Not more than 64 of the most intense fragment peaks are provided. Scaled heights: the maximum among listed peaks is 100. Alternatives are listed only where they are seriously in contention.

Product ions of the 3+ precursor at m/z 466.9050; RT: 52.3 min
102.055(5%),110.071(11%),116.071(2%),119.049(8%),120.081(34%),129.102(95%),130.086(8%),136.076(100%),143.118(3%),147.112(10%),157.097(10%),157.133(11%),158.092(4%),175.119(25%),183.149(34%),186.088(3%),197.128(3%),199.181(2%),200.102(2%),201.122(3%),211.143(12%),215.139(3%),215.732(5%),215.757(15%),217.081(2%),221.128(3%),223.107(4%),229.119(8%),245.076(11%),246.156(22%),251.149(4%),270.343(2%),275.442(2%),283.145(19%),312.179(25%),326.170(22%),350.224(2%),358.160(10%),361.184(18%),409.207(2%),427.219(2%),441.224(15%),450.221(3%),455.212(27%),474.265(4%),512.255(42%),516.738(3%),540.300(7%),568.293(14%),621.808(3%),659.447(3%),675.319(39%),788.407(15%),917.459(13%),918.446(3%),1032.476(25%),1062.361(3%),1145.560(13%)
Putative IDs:
  GVPLDELYAEHR - 0.99
Monoisotopic mass: 1397.6939 Da; Share of listed intensity explained: 72%; Bonds covered: 10 of 11; Species: Streptococcus mutans; Order taken from the database: G1-V2
Peak annotations: imm(E) = 102.055, imm(H) = 110.071, a2 = 129.102, imm(Y) = 136.076, b2 = 157.097, y1-NH3 = 158.092, y1 = 175.119, internal PL-CO = 183.149, internal VP = 197.128, internal LD-CO = 201.122, internal PL = 211.143, internal DE-CO = 217.081, internal LD = 229.119, internal DE = 245.076, y2 = 312.179, internal PLD = 326.170, internal LDE = 358.160, y3 = 441.224, y7-H2O^2 = 450.221, internal PLDE = 455.212, y4 = 512.255, y8^2 = 516.738, y10^2 = 621.808, y5 = 675.319, y6 = 788.407, y7 = 917.459, y8 = 1032.476, y9 = 1145.560

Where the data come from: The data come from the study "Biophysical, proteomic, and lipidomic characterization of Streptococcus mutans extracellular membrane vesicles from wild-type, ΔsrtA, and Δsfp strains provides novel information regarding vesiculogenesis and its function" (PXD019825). organism=Streptococcus mutans serotype C. The sample was digested using trypsin. The instrument used was Q Exactive HF.